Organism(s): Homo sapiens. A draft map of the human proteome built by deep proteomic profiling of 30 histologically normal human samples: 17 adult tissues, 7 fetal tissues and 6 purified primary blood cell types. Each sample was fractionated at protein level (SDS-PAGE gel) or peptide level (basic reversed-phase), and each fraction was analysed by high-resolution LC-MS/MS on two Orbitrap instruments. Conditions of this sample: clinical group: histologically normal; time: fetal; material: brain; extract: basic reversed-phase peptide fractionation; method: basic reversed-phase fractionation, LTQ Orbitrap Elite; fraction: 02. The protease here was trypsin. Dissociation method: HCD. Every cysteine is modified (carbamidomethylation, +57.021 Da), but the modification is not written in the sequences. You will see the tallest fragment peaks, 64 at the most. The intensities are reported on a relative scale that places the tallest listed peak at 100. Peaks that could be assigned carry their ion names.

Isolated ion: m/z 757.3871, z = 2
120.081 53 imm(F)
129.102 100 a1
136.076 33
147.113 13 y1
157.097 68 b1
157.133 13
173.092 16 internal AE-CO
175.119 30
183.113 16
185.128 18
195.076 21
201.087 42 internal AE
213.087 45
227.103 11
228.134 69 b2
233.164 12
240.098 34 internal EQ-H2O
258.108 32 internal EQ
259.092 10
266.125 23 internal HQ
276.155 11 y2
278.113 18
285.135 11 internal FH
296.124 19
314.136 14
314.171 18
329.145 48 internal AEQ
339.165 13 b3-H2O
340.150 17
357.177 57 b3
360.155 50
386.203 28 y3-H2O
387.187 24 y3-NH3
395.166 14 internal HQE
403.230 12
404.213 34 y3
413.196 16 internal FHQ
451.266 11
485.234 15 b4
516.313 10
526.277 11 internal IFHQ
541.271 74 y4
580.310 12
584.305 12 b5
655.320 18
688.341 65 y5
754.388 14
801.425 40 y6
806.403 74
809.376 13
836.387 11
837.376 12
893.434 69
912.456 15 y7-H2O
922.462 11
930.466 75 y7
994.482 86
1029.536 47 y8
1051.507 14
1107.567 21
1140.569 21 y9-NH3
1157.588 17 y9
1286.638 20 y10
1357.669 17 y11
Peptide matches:
* [Carbamyl]-IAEQVEIFHQEK (99%)
Modified residues: carbamylation on the N-terminus
Chemical formula: C67H104N18O22
Intensity explained: 61%
Protein: Catenin alpha-2 (CTNNA2, P26232)
Location: 683-694
Taxon: Homo sapiens
Order not fixed by the main ion series: none